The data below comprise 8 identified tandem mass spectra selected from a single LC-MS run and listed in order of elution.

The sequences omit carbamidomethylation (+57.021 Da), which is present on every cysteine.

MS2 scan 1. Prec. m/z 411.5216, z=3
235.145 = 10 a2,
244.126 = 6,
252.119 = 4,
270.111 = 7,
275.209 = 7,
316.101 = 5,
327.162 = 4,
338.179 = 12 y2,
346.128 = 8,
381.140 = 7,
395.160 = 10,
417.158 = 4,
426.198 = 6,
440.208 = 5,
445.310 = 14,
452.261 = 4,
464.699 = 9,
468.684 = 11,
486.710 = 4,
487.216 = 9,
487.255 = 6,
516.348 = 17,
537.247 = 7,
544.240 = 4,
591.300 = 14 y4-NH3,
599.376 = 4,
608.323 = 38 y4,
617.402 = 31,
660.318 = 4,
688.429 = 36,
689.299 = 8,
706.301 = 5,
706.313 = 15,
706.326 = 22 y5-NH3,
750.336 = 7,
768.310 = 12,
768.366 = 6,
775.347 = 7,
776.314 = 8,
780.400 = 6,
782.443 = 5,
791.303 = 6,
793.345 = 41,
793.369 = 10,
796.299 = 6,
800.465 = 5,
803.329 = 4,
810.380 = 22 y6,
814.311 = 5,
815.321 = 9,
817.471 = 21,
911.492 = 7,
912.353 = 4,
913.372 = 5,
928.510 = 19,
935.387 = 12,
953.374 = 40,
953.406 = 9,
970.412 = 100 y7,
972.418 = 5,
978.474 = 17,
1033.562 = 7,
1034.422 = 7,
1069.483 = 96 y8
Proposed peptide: YVCSDNRYR
Estimated confidence: 98%
Theoretical neutral mass: 1231.5404 Da
Share of listed intensity explained: 36%
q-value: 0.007
Source protein: Fibroin 2B (A0A8K1SRF9)
Residues: 51-59
Precursor neutral mass: 1231.543 Da

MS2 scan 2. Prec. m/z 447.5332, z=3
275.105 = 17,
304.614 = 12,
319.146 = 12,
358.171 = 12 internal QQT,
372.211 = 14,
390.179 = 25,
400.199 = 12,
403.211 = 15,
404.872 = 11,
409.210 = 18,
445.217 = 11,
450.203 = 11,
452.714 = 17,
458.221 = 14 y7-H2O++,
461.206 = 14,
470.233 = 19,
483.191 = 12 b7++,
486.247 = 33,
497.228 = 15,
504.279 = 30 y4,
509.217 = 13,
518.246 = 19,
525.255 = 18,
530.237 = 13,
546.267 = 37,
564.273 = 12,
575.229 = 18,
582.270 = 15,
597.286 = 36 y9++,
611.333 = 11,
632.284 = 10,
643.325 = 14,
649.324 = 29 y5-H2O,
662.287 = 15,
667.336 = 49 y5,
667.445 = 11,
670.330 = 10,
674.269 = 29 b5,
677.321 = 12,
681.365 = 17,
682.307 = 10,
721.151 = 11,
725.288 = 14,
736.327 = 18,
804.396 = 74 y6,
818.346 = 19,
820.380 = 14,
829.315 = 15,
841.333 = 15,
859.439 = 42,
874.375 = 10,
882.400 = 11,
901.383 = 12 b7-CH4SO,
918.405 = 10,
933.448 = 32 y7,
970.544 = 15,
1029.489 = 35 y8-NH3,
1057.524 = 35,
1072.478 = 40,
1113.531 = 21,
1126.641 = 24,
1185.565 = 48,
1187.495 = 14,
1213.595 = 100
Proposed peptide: M(ox)M(ox)LEHYQQTK
Estimated confidence: 98%
Theoretical neutral mass: 1339.5901 Da
Share of listed intensity explained: 27%
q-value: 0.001
Precursor neutral mass: 1339.578 Da

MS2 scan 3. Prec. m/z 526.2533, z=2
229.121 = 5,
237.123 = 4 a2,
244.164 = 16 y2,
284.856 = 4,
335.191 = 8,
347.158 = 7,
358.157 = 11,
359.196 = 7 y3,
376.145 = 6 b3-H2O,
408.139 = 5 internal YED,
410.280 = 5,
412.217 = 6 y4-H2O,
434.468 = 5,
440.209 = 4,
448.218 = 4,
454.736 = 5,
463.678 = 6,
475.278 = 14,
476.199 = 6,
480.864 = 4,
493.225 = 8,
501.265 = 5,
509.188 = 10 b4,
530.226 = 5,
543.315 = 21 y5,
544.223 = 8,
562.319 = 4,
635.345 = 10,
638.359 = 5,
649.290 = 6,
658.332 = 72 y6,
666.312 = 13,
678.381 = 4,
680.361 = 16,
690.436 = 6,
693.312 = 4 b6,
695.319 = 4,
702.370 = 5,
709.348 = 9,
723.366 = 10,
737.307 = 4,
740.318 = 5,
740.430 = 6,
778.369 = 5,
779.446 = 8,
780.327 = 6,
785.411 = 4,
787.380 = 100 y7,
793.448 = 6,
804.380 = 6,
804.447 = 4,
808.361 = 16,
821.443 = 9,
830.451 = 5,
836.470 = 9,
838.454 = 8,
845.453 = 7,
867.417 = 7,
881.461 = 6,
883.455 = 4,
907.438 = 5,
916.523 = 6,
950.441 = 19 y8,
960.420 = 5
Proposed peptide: TYEDLADPK
Estimated confidence: 99%
Theoretical neutral mass: 1050.4870 Da
Share of listed intensity explained: 44%
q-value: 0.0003
Precursor neutral mass: 1050.492 Da

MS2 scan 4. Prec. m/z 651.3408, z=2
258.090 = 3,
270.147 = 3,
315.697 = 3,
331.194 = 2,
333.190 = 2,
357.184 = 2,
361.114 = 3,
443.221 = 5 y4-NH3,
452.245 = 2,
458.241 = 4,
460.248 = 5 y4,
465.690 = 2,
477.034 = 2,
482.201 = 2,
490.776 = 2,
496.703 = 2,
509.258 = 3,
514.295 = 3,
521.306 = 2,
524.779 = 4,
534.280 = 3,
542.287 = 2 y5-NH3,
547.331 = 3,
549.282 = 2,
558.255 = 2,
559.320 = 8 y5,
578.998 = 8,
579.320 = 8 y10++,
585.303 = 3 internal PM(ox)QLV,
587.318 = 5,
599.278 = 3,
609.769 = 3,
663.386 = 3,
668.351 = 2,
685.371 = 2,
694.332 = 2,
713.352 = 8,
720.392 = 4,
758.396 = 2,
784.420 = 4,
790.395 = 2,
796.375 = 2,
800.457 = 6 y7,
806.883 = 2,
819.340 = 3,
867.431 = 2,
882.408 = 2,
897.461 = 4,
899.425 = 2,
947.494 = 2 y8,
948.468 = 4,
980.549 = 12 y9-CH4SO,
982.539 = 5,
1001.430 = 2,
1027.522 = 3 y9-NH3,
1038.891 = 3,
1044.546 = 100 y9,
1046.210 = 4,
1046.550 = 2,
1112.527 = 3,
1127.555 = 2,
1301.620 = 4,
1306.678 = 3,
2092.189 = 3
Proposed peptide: GSIPM(ox)QLVQANK
Estimated confidence: 99%
Theoretical neutral mass: 1300.6809 Da
Share of listed intensity explained: 49%
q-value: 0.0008
Precursor neutral mass: 1300.667 Da

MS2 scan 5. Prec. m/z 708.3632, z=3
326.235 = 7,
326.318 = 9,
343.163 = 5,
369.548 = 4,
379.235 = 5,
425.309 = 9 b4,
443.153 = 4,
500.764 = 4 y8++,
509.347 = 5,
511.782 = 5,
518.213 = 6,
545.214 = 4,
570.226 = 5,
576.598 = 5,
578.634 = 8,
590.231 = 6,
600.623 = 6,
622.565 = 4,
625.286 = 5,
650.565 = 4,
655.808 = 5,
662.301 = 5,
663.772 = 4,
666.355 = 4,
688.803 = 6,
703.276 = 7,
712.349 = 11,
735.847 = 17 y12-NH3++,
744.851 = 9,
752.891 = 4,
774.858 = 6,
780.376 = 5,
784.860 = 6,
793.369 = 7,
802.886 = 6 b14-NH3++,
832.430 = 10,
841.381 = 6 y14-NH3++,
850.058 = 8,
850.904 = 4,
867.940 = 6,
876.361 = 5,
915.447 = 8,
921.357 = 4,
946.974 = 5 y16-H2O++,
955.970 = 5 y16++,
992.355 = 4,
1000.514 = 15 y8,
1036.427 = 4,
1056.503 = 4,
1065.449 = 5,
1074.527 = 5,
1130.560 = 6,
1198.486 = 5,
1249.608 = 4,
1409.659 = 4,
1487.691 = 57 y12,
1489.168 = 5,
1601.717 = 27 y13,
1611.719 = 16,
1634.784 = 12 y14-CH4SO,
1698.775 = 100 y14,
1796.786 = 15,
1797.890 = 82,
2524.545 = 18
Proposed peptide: IVIVPNPNM(ox)ETPHYEVVR
Estimated confidence: 90%
Theoretical neutral mass: 2122.0881 Da
Share of listed intensity explained: 40%
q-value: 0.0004
Precursor neutral mass: 2122.068 Da

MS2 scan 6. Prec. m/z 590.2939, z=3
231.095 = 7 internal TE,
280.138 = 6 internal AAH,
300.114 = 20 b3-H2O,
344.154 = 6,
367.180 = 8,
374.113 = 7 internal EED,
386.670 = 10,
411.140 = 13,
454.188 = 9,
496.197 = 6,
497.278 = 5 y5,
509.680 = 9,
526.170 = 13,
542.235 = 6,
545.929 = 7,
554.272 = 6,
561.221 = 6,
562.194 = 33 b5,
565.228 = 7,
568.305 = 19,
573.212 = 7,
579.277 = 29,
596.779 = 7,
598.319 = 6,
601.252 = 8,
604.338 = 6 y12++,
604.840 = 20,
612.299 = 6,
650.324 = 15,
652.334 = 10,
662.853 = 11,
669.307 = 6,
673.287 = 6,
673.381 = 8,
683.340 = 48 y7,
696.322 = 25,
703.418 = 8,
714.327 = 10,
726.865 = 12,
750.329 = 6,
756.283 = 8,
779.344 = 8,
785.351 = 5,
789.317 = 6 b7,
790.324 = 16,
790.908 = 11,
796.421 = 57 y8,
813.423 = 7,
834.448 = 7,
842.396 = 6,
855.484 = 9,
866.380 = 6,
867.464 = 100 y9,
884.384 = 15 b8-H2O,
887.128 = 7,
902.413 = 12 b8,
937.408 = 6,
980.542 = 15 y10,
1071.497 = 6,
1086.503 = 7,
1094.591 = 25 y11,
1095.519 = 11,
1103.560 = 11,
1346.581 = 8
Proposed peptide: STEEDINLALDAAHAAK
Estimated confidence: 99%
Theoretical neutral mass: 1767.8639 Da
Share of listed intensity explained: 44%
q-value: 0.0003
Precursor neutral mass: 1767.860 Da

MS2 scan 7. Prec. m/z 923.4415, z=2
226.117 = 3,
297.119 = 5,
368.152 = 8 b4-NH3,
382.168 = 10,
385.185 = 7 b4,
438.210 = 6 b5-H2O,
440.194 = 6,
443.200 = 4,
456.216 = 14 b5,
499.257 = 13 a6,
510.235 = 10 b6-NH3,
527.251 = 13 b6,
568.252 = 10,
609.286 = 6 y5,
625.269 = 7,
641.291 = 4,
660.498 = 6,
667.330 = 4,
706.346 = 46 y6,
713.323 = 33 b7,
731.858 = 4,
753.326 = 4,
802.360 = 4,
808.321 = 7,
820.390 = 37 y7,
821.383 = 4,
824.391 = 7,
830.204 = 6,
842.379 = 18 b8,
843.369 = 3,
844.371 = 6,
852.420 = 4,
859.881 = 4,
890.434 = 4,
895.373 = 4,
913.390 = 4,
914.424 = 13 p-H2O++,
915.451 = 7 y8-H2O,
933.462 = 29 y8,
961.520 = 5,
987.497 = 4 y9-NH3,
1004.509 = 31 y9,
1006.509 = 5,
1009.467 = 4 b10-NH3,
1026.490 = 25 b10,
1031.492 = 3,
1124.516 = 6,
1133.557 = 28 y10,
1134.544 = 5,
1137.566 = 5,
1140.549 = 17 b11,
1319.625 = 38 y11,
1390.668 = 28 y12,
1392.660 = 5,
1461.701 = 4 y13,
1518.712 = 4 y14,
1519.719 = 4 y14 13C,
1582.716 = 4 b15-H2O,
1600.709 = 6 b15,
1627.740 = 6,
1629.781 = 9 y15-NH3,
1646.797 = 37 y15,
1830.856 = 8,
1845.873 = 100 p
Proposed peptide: AQQGAAWEAINPEYAAR
Estimated confidence: 99%
Theoretical neutral mass: 1844.8806 Da
Share of listed intensity explained: 78%
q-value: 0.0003
Precursor neutral mass: 1844.868 Da

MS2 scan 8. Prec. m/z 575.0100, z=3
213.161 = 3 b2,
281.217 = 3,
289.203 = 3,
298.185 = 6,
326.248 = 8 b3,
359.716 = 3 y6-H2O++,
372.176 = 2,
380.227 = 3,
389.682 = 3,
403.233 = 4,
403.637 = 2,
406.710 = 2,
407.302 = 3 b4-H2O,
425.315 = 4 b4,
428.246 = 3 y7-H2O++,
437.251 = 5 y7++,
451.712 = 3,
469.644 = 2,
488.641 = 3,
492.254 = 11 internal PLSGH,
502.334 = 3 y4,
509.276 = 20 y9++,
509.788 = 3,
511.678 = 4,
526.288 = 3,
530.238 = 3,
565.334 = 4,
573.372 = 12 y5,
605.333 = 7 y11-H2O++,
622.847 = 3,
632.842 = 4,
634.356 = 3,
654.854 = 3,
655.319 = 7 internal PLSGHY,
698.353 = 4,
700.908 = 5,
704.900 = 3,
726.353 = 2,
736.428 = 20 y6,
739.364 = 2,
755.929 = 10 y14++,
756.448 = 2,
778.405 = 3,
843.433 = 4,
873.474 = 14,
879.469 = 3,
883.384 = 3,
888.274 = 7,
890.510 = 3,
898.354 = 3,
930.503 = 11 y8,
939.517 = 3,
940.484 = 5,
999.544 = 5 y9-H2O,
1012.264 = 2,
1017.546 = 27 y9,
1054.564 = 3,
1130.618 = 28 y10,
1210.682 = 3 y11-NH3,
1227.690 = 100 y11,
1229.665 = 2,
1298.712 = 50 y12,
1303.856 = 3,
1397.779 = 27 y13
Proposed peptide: VLLVAPLSGHYATLLR
Estimated confidence: 99%
Theoretical neutral mass: 1722.0192 Da
Share of listed intensity explained: 72%
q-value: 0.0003
Precursor neutral mass: 1722.008 Da

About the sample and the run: Cleavage enzyme: trypsin. Instrument for these spectra: timsTOF Pro.